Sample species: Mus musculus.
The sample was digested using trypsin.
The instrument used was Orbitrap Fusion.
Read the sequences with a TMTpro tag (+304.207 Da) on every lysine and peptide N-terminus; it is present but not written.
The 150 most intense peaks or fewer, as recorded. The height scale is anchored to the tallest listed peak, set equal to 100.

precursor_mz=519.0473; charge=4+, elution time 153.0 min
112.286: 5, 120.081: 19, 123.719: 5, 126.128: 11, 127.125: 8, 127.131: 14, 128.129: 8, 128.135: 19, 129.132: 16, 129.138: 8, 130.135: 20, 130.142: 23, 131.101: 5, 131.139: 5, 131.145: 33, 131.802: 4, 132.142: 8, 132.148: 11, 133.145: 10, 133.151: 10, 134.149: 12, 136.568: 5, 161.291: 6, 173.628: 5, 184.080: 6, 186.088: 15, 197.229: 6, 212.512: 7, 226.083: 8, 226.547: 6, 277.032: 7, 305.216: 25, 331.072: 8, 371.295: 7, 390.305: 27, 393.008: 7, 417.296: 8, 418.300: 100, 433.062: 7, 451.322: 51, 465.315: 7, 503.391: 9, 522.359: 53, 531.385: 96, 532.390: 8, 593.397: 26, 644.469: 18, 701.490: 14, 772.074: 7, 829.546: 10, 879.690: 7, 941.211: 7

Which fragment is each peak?
418.300 b1, 531.385 b2, 522.359 y2, 451.322 y1, 131.145 tag reporter, 390.305 a1, 593.397 y3, 305.216 tag ion, 130.142 tag reporter, 130.135 tag reporter, 120.081 imm(F), 128.135 tag reporter, 644.469 b3, 129.132 tag reporter, 186.088 GQ internal, 127.131 tag reporter, 701.490 b4, 134.149 tag reporter, 126.128 tag reporter, 132.148 tag reporter, 133.145 tag reporter, 133.151 tag reporter, 829.546 b5, 503.391 a2, 128.129 tag reporter, 532.390 b2 iso1, 132.142 tag reporter, 127.125 tag reporter, 129.138 tag reporter, 131.139 tag reporter

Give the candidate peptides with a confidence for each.
IILGQFDQNM(+15.99)AAK
Reliability: almost certain
Alternatives: none

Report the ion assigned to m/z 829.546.
You are looking at b5 at m/z 829.546, which corresponds to the first 5 residues (IILGQ), charge 1+.

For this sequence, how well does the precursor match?
The m/z should be 519.0469 in theory, so the error is +0.7 ppm.

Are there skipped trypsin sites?
None.